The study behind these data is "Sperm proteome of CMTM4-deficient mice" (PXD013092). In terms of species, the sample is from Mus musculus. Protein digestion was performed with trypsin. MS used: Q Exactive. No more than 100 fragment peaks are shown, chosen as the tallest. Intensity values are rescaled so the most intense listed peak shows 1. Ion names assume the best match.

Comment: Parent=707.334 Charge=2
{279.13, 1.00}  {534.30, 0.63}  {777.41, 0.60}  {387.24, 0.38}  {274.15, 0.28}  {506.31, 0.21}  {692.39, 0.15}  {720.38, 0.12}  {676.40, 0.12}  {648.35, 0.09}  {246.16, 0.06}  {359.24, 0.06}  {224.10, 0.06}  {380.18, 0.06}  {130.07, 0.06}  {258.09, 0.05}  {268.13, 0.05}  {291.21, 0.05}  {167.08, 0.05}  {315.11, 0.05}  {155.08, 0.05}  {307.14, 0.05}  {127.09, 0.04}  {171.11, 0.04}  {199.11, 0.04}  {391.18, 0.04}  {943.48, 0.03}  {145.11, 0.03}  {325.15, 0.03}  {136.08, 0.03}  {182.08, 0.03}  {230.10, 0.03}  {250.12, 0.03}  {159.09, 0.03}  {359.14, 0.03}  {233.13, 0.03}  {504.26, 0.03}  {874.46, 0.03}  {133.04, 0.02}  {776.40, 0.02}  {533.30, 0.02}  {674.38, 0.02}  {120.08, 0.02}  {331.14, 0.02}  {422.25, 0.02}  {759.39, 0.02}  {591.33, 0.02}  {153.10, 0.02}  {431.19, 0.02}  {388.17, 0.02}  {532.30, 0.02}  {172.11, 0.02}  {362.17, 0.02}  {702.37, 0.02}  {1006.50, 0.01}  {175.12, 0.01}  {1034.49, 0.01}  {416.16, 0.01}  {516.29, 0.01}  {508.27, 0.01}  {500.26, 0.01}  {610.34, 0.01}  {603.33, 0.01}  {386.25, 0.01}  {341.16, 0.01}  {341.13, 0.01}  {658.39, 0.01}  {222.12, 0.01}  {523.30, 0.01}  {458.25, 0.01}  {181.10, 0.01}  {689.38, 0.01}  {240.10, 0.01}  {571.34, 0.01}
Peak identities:
y1 182.08
y2 279.13
y3 380.18
b1 274.15
b2 387.24
b3 534.30
b4 720.38
b5 777.41
b6 874.46
b7 1034.49
y3-H2O 362.17
b3-H2O 516.29
b4-H2O 702.37
b5-H2O 759.39
a1 246.16
a2 359.24
a3 506.31
a4 692.39
a7 1006.50
internal GP-CO 127.09
internal GP 155.08
internal TP-CO 171.11
internal TP-H2O 181.10
internal TP 199.11
internal PC(+57.02)-CO 230.10
internal PC(+57.02) 258.09
internal GPC(+57.02) 315.11
internal PC(+57.02)T-H2O 341.13
internal WGP 341.16
internal PC(+57.02)T 359.14
internal FWG 391.18
internal GPC(+57.02)T 416.16
internal IFWG 504.26
immonium F 120.08
immonium C(cam) 133.04
immonium Y 136.08
immonium W 159.09
intact tag 145.11
Rank 1: (+144.10)-EIFWGPC(+57.02)TPY
Probability: 0.99
Modifications: an iTRAQ 4-plex tag on the N-terminus and carbamidomethylation on C7
Chemical formula: C65[13C]3H92N13[15N]O17S
Intensity explained: 81%
Cleavages seen: 9 of 9
Taxon: Mus musculus
Neutral mass: 1412.653 Da
Residues whose order the peaks leave open: none